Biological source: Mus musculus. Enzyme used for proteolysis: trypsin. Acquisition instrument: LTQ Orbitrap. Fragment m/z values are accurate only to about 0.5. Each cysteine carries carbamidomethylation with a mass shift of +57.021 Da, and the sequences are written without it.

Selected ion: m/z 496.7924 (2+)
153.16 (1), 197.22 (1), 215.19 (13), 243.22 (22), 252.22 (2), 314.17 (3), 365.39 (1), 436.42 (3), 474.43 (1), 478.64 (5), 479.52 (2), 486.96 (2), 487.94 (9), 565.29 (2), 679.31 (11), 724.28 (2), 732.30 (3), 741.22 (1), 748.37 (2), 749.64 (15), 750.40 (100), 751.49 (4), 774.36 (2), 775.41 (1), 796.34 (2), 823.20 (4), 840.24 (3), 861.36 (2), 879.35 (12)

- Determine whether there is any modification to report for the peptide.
  Reportable modification: yes; a heavy SILAC label on K9.

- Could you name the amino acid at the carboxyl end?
  The residue is lysine (K).

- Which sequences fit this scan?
  IEANEALVK[Label:13C(6)]
Estimated confidence: high, 99%
Other contenders: none

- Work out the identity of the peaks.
  y7 at 750.40, b2 at 243.22, a2 at 215.19, y8 at 879.35, y6 at 679.31, precursor-H2O^2 at 487.94, b8-NH3 at 823.20, y7 13C at 751.49, b3 at 314.17, y7-H2O at 732.30, y4 at 436.42, b8 at 840.24, y2 at 252.22, y5 at 565.29, y1 at 153.16

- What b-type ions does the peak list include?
  b2, b3 and b8.

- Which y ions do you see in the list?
  y1, y2, y4, y5, y6, y7 and y8.